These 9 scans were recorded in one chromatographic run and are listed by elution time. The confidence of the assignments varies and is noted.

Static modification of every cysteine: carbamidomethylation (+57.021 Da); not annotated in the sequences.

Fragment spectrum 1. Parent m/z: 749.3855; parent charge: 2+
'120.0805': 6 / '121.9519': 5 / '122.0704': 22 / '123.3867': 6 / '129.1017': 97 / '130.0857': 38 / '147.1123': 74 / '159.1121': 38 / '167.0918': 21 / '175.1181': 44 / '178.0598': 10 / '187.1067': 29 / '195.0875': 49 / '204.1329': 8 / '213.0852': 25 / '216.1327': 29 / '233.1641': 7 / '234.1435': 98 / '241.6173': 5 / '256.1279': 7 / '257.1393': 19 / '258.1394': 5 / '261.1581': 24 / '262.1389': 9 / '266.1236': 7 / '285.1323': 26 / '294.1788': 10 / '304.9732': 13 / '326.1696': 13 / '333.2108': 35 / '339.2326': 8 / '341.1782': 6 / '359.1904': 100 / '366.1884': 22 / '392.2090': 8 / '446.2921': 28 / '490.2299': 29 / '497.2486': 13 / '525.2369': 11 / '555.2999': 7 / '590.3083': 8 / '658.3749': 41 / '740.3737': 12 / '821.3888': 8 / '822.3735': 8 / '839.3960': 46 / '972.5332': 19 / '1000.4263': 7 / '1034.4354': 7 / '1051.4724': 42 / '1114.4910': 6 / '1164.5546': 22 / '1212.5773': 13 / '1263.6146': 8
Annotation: [(147.1123, "y1"), (234.1435, "y2"), (333.2108, "y3"), (446.2921, "y4"), (658.3749, "y6"), (972.5332, "y9"), (555.2999, "y10^2+"), (187.1067, "b2"), (525.2369, "b5"), (839.3960, "b8"), (1051.4724, "b10"), (1164.5546, "b11"), (1263.6146, "b12"), (129.1017, "y1-18"), (130.0857, "y1-17"), (216.1327, "y2-18"), (256.1279, "b3-18"), (821.3888, "b8-18"), (822.3735, "b8-17"), (1034.4354, "b10-17"), (159.1121, "a2"), (740.3737, "precursor-17^2+"), (213.0852, "int(PD)"), (326.1696, "int(LPD)")]
Peptide call: SVSNHSNLPDIVSK picked at isotope +1 (99%)
Mods: none
Bond coverage: 8 of 13
Source protein: N-alpha-acetyltransferase 16, NatA auxiliary subunit (Naa16, Q9DBB4)
Position in protein: 718-731
Observed mass: 1496.756 Da (M+1 peak)

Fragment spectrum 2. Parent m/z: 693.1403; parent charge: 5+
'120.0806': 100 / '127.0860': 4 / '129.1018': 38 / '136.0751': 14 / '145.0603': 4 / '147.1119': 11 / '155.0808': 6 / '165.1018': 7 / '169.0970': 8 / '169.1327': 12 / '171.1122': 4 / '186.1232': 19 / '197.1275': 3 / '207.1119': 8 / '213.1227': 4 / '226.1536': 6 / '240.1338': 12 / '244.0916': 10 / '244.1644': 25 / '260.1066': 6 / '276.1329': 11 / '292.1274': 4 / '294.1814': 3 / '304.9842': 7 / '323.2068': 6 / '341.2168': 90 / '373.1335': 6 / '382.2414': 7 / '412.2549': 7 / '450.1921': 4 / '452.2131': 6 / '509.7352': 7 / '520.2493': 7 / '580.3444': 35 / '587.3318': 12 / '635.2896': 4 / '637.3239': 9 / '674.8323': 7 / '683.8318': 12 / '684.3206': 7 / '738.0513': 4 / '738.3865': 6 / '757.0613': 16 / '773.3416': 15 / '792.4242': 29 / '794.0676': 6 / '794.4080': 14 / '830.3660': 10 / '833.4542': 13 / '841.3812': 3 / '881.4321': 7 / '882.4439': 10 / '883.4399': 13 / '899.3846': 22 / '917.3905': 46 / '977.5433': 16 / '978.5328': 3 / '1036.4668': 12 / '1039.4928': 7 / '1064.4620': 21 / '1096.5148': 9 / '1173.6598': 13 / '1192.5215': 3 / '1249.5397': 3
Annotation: [(147.1119, "y1"), (244.1644, "y2"), (341.2168, "y3"), (171.1122, "y3^2+"), (412.2549, "y4"), (580.3444, "y6"), (792.4242, "y8"), (977.5433, "y10"), (1173.6598, "y12"), (587.3318, "y12^2+"), (738.0513, "y21^3+"), (757.0613, "y22^3+"), (145.0603, "b2"), (773.3416, "b7"), (830.3660, "b8"), (917.3905, "b9"), (1064.4620, "b10"), (1192.5215, "b11"), (1249.5397, "b12"), (129.1018, "y1-18"), (226.1536, "y2-18"), (323.2068, "y3-18"), (240.1338, "b3-18"), (899.3846, "b9-18"), (450.1921, "b9-18^2+"), (1036.4668, "a10"), (127.0860, "int(GP-28)"), (155.0808, "int(GP)"), (169.0970, "int(PA)"), (169.1327, "int(PV-28)"), (186.1232, "int(GK)"), (197.1275, "int(PV)"), (276.1329, "int(FQ)"), (292.1274, "int(YQ)"), (382.2414, "int(PVGK)"), (452.2131, "int(PDPAA)"), (635.2896, "int(PTGNQH)"), (120.0806, "imm(F)"), (136.0751, "imm(Y)"), (738.3865, "y21^3+ isotope")]
Peptide call: GSIDREDGSFQGPTGNQHIYQPVGKPDPAAPPK picked at isotope +1 (90%)
Mods: none
Bond coverage: 15 of 32
Source protein: Focal adhesion kinase 1 (Ptk2, P34152)
Position in protein: 842-874
Observed mass: 3460.665 Da (M+1 peak)

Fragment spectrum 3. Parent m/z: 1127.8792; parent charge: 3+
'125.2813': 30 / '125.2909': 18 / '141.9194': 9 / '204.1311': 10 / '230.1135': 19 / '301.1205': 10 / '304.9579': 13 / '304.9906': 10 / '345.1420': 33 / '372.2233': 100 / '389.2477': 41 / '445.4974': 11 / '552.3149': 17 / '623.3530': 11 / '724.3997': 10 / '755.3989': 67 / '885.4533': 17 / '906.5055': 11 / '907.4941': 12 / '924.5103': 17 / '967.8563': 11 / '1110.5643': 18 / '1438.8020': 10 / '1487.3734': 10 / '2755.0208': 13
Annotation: [(204.1311, "y2"), (372.2233, "y4"), (1438.8020, "y15"), (230.1135, "b2"), (345.1420, "b3")]
Peptide call: TQDPSSPCTTPSPTTQSPAPSAIKDSPSAIPAGK picked at isotope +2 (60%)
Observed mass: 3380.616 Da (M+2 peak)

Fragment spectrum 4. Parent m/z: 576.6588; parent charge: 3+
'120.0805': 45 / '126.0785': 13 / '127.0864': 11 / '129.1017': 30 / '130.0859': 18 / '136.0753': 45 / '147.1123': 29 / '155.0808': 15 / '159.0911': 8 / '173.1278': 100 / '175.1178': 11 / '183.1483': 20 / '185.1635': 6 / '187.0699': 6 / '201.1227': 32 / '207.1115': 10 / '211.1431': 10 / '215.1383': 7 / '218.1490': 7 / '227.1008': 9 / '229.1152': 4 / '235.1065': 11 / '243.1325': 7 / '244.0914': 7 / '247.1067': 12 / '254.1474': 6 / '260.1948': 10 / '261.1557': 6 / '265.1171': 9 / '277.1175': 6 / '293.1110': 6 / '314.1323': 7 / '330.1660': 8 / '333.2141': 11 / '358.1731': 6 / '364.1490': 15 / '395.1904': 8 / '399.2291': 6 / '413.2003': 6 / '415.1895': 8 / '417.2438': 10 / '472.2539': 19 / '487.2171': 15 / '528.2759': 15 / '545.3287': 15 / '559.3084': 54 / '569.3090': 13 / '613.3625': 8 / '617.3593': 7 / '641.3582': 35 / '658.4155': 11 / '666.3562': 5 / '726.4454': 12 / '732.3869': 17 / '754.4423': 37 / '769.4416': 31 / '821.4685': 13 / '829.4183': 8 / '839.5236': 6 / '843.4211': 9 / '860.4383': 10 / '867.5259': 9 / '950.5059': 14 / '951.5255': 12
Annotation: [(147.1123, "y1"), (218.1490, "y2"), (417.2438, "y4"), (617.3593, "y6"), (732.3869, "y7"), (860.4383, "y8"), (415.1895, "b3"), (528.2759, "b4"), (641.3582, "b5"), (754.4423, "b6"), (867.5259, "b7"), (129.1017, "y1-18"), (130.0859, "y1-17"), (201.1227, "y2-17"), (843.4211, "y8-17"), (613.3625, "a5"), (726.4454, "a6")]
Peptide call: REELLLLQDSLAQAK picked at isotope +1 (99%)
Mods: none
Bond coverage: 10 of 14
Source protein: Centriolin (Cntrl, A2AL36)
Position in protein: 1610-1624
Observed mass: 1726.955 Da (M+1 peak)

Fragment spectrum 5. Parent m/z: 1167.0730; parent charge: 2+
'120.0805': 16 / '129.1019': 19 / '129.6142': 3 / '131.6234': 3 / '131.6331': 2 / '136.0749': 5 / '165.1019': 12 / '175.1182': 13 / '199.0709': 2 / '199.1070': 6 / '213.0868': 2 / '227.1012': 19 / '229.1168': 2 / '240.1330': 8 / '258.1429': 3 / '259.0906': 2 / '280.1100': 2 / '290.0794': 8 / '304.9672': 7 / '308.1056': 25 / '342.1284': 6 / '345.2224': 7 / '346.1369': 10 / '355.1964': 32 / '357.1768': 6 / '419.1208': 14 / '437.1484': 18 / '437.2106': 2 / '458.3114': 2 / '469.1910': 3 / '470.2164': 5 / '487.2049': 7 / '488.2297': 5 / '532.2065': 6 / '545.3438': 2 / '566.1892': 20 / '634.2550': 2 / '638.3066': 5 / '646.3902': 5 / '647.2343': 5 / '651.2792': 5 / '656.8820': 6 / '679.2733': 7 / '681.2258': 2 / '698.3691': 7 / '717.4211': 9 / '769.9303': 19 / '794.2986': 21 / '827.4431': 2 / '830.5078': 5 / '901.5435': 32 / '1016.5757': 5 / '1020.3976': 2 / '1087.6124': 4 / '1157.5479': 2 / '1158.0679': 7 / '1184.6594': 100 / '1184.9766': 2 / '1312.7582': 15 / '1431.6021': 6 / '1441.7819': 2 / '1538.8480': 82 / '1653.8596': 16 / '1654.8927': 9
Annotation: [(175.1182, "y1"), (345.2224, "y3"), (458.3114, "y4"), (545.3438, "y5"), (646.3902, "y6"), (717.4211, "y7"), (830.5078, "y8"), (901.5435, "y9"), (1016.5757, "y10"), (1087.6124, "y11"), (1184.6594, "y12"), (1312.7582, "y13"), (656.8820, "y13^2+"), (1441.7819, "y14"), (1538.8480, "y15"), (769.9303, "y15^2+"), (1653.8596, "y16"), (827.4431, "y16^2+"), (308.1056, "b2"), (437.1484, "b3"), (566.1892, "b4"), (679.2733, "b5"), (794.2986, "b6"), (1020.3976, "b8"), (1431.6021, "b12"), (280.1100, "a2"), (651.2792, "a5"), (1158.0679, "precursor-17^2+"), (199.1070, "int(PE-28)"), (213.0868, "int(DP)"), (227.1012, "int(PE)"), (229.1168, "int(LD)"), (240.1330, "int(EK-18)"), (258.1429, "int(EK)"), (259.0906, "int(EE)"), (290.0794, "int(CE)"), (342.1284, "int(DPE)"), (355.1964, "int(PEK)"), (419.1208, "int(CEE)"), (487.2049, "int(EELD)"), (532.2065, "int(CEEL)"), (120.0805, "imm(F)")]
Peptide call: FCEELDPEKPADALATSLGLR picked at isotope +1 (99%)
Mods: only the fixed ones
Bond coverage: 18 of 20
Source protein: Histone PARylation factor 1 (Hpf1, Q8CFE2)
Position in protein: 59-79
Observed mass: 2332.131 Da (M+1 peak)

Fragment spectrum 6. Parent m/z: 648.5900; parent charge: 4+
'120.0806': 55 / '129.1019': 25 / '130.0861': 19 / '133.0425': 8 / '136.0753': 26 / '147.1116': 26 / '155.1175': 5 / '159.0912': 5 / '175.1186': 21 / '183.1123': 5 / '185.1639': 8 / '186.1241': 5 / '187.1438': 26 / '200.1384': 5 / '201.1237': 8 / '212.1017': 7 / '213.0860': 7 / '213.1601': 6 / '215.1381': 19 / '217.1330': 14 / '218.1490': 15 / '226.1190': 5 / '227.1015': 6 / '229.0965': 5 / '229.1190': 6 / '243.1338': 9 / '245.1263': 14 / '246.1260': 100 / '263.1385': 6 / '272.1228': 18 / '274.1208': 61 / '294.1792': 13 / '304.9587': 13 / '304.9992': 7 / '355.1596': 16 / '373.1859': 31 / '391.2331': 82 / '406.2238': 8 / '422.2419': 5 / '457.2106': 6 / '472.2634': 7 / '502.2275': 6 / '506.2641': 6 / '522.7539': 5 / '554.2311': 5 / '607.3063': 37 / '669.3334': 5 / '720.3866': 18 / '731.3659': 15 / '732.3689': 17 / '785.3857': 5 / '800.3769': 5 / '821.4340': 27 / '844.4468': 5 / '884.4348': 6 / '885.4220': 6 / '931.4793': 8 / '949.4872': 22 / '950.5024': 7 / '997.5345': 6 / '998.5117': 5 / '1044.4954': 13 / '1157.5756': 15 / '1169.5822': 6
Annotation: [(147.1116, "y1"), (294.1792, "y2"), (391.2331, "y3"), (506.2641, "y4"), (607.3063, "y5"), (720.3866, "y6"), (821.4340, "y7"), (949.4872, "y9"), (274.1208, "b2"), (373.1859, "b3"), (472.2634, "b4"), (1044.4954, "b9"), (522.7539, "b9^2+"), (1157.5756, "b10"), (129.1019, "y1-18"), (130.0861, "y1-17"), (931.4793, "y9-18"), (133.0425, "a1"), (246.1260, "a2"), (185.1639, "int(IV-28)"), (186.1241, "int(GK)"), (187.1438, "int(TI-28)"), (213.0860, "int(DP)"), (213.1601, "int(IV)"), (215.1381, "int(TI)"), (217.1330, "int(PF-28)"), (243.1338, "int(EI)"), (245.1263, "int(PF)"), (272.1228, "int(VGD)"), (120.0806, "imm(F)")]
Peptide call: CIVVEEGKEILVGDVGATITDPFK picked at isotope +2 (99%)
Mods: only the fixed ones
Bond coverage: 13 of 23
Source protein: Destrin (Dstn, Q9R0P5)
Position in protein: 46-69
Observed mass: 2590.331 Da (M+2 peak)

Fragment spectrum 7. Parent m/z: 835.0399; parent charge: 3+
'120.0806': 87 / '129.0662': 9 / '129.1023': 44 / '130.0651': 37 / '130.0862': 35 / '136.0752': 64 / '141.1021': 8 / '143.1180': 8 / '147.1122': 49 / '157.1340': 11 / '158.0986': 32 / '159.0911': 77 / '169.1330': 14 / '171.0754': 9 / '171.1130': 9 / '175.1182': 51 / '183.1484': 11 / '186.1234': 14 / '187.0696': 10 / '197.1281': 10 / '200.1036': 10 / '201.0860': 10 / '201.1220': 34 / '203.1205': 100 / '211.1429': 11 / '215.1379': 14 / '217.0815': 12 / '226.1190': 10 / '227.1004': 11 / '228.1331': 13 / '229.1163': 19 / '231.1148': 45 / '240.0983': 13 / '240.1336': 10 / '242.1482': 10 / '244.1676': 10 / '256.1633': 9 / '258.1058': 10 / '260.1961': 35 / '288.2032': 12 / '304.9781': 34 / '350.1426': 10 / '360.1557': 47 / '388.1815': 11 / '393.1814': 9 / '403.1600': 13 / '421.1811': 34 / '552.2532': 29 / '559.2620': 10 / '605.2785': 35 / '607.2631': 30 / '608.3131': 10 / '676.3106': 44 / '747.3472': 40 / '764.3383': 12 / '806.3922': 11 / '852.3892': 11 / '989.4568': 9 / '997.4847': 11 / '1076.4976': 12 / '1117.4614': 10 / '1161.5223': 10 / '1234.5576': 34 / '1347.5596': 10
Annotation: [(147.1122, "y1"), (260.1961, "y2"), (605.2785, "y5"), (676.3106, "y6"), (747.3472, "y7"), (989.4568, "y9"), (1076.4976, "y10"), (1234.5576, "y12"), (231.1148, "b2"), (360.1557, "b3"), (852.3892, "b7"), (129.1023, "y1-18"), (130.0862, "y1-17"), (1347.5596, "y13-18"), (203.1205, "a2"), (187.0696, "int(AD)"), (197.1281, "int(LT-18)"), (200.1036, "int(QA)"), (201.1220, "int(VE-28)"), (215.1379, "int(LT)"), (217.0815, "int(TD)"), (229.1163, "int(VE)"), (258.1058, "int(AAD)"), (403.1600, "int(TDW)"), (136.0752, "imm(Y)"), (159.0911, "imm(W)")]
Peptide call: MVEYLTDWVMGTSNQAADDDIK picked at isotope +1 (99%)
Mods: none
Bond coverage: 11 of 21
Source protein: Neurofibromin (Nf1, Q04690)
Position in protein: 1043-1064
Observed mass: 2502.098 Da (M+1 peak)

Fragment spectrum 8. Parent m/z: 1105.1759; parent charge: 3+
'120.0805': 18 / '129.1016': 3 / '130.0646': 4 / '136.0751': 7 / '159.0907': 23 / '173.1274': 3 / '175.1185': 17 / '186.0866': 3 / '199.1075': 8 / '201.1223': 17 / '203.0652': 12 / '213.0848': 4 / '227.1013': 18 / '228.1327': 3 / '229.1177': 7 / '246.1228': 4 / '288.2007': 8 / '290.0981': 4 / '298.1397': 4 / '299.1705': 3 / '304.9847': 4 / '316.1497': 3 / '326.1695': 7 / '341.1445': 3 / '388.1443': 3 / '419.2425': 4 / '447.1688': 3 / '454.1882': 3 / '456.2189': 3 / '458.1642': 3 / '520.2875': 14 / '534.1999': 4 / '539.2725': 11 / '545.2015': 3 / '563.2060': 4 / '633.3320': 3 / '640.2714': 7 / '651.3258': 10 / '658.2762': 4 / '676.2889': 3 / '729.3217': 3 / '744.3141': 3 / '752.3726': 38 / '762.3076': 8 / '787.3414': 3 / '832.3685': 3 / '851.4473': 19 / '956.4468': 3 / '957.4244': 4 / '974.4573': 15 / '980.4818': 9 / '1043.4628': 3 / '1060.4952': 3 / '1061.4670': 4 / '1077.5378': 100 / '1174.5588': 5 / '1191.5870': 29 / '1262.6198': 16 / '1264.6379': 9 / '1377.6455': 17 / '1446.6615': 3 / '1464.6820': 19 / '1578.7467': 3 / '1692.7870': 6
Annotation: [(175.1185, "y1"), (288.2007, "y2"), (419.2425, "y3"), (520.2875, "y4"), (651.3258, "y5"), (326.1695, "y5^2+"), (752.3726, "y6"), (851.4473, "y7"), (980.4818, "y8"), (1077.5378, "y9"), (539.2725, "y9^2+"), (1191.5870, "y10"), (1262.6198, "y11"), (1377.6455, "y12"), (1464.6820, "y13"), (1692.7870, "y15"), (203.0652, "b2"), (290.0981, "b3"), (563.2060, "b5"), (676.2889, "b6"), (974.4573, "b9"), (633.3320, "y5-18"), (1174.5588, "y10-17"), (1446.6615, "y13-18"), (458.1642, "b4-18"), (545.2015, "b5-18"), (658.2762, "b6-18"), (729.3217, "b7-18"), (956.4468, "b9-18"), (957.4244, "b9-17"), (1043.4628, "b10-18"), (173.1274, "int(SL-28)"), (186.0866, "int(AN)"), (199.1075, "int(PE-28)"), (201.1223, "int(SL)"), (227.1013, "int(PE)"), (228.1327, "int(NL)"), (229.1177, "int(ID)"), (298.1397, "int(DLS-18)"), (299.1705, "int(LAN)"), (316.1497, "int(DLS)"), (341.1445, "int(NPE)"), (388.1443, "int(SDAN)"), (447.1688, "int(STEE)"), (159.0907, "imm(W)")]
Peptide call: SDSWSLANLSSTEEIDLSDANPEVTMTMLR picked at isotope +1 (99%)
Mods: none
Bond coverage: 19 of 29
Source protein: Rabankyrin-5 (Ankfy1, Q810B6)
Position in protein: 90-119
Observed mass: 3312.506 Da (M+1 peak)

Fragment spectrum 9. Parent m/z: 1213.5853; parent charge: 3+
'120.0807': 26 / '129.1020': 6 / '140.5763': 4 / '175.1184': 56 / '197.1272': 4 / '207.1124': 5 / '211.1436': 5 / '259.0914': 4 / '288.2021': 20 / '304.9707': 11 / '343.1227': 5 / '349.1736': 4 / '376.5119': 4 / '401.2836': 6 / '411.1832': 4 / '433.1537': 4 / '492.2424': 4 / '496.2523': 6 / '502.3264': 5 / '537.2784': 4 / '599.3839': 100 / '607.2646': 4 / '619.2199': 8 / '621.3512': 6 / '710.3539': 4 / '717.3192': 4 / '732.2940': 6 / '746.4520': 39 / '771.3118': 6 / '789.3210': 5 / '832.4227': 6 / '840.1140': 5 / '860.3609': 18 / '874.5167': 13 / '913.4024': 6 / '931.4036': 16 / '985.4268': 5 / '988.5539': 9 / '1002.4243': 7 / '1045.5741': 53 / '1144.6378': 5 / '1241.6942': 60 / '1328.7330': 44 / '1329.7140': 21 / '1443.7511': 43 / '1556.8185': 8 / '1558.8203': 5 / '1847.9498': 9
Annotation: [(175.1184, "y1"), (288.2021, "y2"), (401.2836, "y3"), (502.3264, "y4"), (599.3839, "y5"), (746.4520, "y6"), (874.5167, "y7"), (988.5539, "y8"), (1045.5741, "y9"), (1144.6378, "y10"), (1241.6942, "y11"), (621.3512, "y11^2+"), (1328.7330, "y12"), (1443.7511, "y13"), (1556.8185, "y14"), (1847.9498, "y17"), (619.2199, "b6"), (732.2940, "b7"), (789.3210, "b8"), (860.3609, "b9"), (931.4036, "b10"), (1002.4243, "b11"), (343.1227, "b4-18"), (771.3118, "b8-18"), (197.1272, "int(PV)"), (259.0914, "int(EE)"), (433.1537, "int(SSEE)"), (496.2523, "int(PVGNQ)"), (120.0807, "imm(F)")]
Peptide call: ADSSEELGAAAETLETQSGSFLDSPVGNQFPTLIR picked at isotope +1 (99%)
Mods: none
Bond coverage: 21 of 34
Source protein: Protein 4.1 (Epb41, A0A068WAQ5)
Position in protein: 592-626
Observed mass: 3637.734 Da (M+1 peak)

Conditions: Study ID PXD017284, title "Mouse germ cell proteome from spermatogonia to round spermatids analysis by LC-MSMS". Sample from Mus musculus. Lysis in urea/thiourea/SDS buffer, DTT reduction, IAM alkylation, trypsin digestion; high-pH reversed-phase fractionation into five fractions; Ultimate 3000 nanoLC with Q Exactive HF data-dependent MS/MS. Conditions of this sample: material: male germ cells; fraction: fraction 2. Digestion of the proteins employed trypsin. Tandem mass spectra were obtained on Q Exactive HF by means of HCD fragmentation.